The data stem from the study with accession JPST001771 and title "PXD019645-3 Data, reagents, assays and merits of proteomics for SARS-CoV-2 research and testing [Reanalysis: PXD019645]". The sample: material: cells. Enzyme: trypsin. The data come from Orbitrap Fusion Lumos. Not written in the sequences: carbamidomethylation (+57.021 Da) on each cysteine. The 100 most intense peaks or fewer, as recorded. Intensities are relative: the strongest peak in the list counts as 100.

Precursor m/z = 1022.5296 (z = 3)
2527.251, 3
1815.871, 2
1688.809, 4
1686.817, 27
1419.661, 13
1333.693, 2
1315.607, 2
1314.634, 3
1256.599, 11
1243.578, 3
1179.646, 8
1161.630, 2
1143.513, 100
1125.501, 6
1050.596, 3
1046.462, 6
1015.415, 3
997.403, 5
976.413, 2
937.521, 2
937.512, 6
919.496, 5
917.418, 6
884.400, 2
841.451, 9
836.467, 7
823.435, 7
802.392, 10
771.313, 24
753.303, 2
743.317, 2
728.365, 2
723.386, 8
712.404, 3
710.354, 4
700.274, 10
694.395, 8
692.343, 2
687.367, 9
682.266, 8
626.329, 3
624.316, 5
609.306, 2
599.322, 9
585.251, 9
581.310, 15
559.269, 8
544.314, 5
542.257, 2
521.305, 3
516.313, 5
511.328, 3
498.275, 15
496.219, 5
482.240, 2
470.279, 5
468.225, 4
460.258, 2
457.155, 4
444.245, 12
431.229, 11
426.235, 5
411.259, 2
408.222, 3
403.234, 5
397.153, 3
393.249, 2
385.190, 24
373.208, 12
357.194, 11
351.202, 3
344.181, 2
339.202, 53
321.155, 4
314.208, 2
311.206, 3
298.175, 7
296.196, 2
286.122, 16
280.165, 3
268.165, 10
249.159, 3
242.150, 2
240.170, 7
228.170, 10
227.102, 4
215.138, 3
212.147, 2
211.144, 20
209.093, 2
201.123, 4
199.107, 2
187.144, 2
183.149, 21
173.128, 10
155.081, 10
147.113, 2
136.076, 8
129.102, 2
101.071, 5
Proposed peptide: SLPLQPGMVITIEPGIYIPEDDKDAPEK 98%
Elemental formula: C138H221N31O45S
Precursor error: -0.3 ppm
Bond coverage: 17 of 27
Measured neutral mass: 3064.567 Da
Order not shown by the fragments: S1-L2, P6-I12, P14-I16, P26-E27
Peak identities: imm. Q at 101.071; y1-H2O at 129.102; imm. Y at 136.076; y1 at 147.113; a2 at 173.128; b2 at 201.123; int. PGI at 268.165; b3-H2O at 280.165; int. PGM at 286.122; int. VIT-H2O at 296.196; b3 at 298.175; int. VIT at 314.208; int. PLQ at 339.202; int. TIE at 344.181; y3 at 373.208; int. PGMV at 385.190; b4-H2O at 393.249; b4 at 411.259; y4-H2O at 426.235; int. PGIY at 431.229; y4 at 444.245; int. PEDD at 457.155; int. PGMVI at 498.275; b5-H2O at 521.305; int. PGIYI at 544.314; y5 at 559.269; int. PEDDK at 585.251; int. PGMVIT at 599.322; int. PLQPGM at 624.316; y6 at 687.367; int. PEDDKD at 700.274; y7 at 802.392; y8 at 917.418; y9 at 1046.462; y10-H2O at 1125.501; y10 at 1143.513; y11 at 1256.599; y12 at 1419.661; y15 at 1686.817; y16 at 1815.871; y23 at 2527.251